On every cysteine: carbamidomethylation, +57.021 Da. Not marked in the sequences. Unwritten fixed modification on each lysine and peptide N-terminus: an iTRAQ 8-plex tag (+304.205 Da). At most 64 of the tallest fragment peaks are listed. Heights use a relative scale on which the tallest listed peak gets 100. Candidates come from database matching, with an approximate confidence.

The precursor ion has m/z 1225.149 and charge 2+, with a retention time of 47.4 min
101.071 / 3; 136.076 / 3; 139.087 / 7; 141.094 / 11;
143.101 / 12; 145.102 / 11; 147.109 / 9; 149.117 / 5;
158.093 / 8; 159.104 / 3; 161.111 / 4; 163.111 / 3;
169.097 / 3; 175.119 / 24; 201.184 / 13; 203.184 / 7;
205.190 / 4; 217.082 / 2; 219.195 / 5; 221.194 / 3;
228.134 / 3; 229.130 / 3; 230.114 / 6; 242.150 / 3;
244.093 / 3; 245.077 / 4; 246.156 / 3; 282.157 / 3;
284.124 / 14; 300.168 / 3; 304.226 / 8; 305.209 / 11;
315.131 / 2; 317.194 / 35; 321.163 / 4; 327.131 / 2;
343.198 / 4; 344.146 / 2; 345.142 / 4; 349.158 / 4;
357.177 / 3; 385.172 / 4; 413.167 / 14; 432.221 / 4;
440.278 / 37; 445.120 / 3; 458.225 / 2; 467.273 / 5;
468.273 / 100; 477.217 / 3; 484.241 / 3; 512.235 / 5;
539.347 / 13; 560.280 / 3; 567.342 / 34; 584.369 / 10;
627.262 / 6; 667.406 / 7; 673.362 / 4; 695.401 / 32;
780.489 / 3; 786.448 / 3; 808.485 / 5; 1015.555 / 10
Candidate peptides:
1) YVQLPADEVDTQLLQDAAR: 99%
Modifications: only the fixed ones
Calculated monoisotopic mass: 2448.2803 Da
Cleavages seen: 12 of 18
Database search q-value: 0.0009
Neutral mass: 2448.283 Da
Peak labels: 101.07 immonium Q | 136.08 immonium Y | 158.09 y1-NH3 | 169.10 int(PA) | 175.12 y1 | 217.08 int(DT) | 228.13 int(VQ) | 229.13 y2-NH3 | 230.11 int(TQ) | 242.15 int(QL) | 244.09 int(QD) | 245.08 int(DE) | 246.16 y2 | 284.12 int(PAD) | 300.17 y3-NH3 | 305.21 whole tag | 315.13 int(QDA) | 317.19 y3 | 327.13 int(DTQ-H2O) | 343.20 int(TQL) | 344.15 int(DEV) | 345.14 int(DTQ) | 357.18 int(LQD) | 413.17 int(PADE) | 432.22 y4 | 440.28 a1 | 458.23 int(DTQL) | 468.27 b1 | 512.24 int(PADEV) | 539.35 a2 | 560.28 y5 | 567.34 b2 | 627.26 int(PADEVD) | 667.41 a3 | 673.36 y6 | 695.40 b3 | 780.49 a4 | 786.45 y7 | 808.49 b4 | 1015.56 y9

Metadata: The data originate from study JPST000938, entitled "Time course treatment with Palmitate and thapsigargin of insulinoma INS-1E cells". Species: Rattus rattus. Conditions of this sample: material: INS-1E insulinoma cells; strain: INS-1E. Peptides were generated by digestion with trypsin. Run on LTQ Orbitrap Velos, fragmented with HCD.